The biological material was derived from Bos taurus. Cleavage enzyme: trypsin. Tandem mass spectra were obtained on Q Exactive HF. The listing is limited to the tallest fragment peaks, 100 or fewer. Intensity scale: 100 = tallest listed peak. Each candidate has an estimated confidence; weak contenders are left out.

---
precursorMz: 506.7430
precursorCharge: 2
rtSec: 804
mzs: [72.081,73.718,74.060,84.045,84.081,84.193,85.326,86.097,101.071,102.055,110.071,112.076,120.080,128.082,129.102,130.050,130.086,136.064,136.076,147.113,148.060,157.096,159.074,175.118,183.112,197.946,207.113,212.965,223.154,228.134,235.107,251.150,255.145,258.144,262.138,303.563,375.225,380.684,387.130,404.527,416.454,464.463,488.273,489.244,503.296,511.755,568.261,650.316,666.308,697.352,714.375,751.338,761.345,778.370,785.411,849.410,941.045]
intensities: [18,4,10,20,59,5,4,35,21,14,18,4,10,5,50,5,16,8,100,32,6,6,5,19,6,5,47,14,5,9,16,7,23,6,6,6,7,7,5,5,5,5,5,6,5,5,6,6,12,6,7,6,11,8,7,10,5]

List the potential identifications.
YAQM[+15.9949]QLDK (confidence 0.99)

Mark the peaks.
84.045 is immonium Q-NH3 | 84.081 is immonium K-NH3 | 86.097 is immonium L/I | 101.071 is immonium Q | 129.102 is y1-H2O | 130.086 is y1-NH3 | 136.076 is immonium Y | 147.113 is y1 | 207.113 is a2 | 235.107 is b2 | 262.138 is y2 | 375.225 is y3 | 380.684 is y6-H2O^2 | 650.316 is y5 | 714.375 is y6-CH4SO | 751.338 is b6 | 761.345 is y6-NH3 | 778.370 is y6 | 785.411 is y7-CH4SO | 849.410 is y7

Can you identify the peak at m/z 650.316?
Peak m/z 650.316 -> y5: the last 5 residues (MQLDK), charge 1+.

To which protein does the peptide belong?
Beclin-1 (BECN1, Q4A1L4), residues 254 to 261.